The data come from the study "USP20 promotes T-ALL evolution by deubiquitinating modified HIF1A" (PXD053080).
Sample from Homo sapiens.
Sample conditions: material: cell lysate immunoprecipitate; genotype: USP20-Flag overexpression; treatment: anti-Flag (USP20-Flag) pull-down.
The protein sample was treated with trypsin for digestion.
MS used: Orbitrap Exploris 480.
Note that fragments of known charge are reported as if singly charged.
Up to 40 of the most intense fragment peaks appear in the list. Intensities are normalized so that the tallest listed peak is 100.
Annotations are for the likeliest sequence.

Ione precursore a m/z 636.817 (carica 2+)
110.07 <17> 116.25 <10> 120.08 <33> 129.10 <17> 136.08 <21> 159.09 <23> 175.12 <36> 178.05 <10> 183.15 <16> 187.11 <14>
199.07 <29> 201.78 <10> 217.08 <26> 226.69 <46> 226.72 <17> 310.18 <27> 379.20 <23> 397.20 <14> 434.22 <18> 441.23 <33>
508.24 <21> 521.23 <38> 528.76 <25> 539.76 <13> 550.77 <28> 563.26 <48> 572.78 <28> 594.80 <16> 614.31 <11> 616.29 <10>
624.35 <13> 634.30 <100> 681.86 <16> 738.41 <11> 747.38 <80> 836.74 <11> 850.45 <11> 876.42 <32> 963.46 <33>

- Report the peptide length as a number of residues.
  The peptide has 11 residues.

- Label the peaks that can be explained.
  175.12,y1
187.11,int. VS
199.07,int. SE-H2O
217.08,int. SE
310.18,b3
379.20,b4-H2O
397.20,b4
434.22,y3
508.24,b5-H2O
563.26,y4
572.78,y10-NH3++
616.29,y5-H2O
634.30,y5
747.38,y6
876.42,y7
963.46,y8

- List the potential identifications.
  - (-17.03)-QVVSELAEC(+57.02)VR (very high, 99%)

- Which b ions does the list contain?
  b3 and b4.

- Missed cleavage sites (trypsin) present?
  None present.

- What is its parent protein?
  Gem-associated protein 4 (GEMIN4, P57678), residues 374 to 384.